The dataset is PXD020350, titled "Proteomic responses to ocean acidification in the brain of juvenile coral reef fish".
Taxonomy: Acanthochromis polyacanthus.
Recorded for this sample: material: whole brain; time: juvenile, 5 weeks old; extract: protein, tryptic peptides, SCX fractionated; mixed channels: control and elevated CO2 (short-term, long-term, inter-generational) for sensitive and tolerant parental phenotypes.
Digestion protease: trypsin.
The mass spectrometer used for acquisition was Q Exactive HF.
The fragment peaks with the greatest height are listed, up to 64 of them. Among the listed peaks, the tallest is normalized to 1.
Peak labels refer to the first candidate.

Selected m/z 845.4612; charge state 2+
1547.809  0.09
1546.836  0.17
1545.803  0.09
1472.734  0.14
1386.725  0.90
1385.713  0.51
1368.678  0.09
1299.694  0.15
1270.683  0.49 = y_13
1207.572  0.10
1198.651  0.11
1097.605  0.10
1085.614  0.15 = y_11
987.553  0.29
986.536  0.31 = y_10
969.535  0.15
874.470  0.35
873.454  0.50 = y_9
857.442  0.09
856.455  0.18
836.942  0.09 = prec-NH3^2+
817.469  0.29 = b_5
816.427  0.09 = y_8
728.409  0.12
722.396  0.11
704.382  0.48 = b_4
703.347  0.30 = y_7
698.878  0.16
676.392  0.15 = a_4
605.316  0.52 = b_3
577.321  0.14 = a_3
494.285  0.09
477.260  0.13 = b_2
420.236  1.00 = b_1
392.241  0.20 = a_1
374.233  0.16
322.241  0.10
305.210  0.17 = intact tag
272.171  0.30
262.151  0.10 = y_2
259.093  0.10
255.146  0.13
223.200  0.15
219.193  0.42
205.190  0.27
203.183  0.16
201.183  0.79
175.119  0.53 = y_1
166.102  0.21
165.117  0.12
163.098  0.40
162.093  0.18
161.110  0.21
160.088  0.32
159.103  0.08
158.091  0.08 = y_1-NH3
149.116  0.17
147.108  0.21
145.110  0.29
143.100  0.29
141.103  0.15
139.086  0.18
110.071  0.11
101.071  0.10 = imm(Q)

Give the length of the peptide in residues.
14 residues in total.

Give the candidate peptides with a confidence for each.
* (itraq8)-DGQVIGIGAGQQSR (near certain)

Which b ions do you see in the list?
b1, b2, b3, b4 and b5.

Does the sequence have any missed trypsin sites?
Missed cleavages: none.

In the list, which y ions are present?
y1, y2, y7, y8, y9, y10, y11 and y13.

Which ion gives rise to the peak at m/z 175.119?
Identity of m/z 175.119: y_1 - the last residue (R), charge 1+.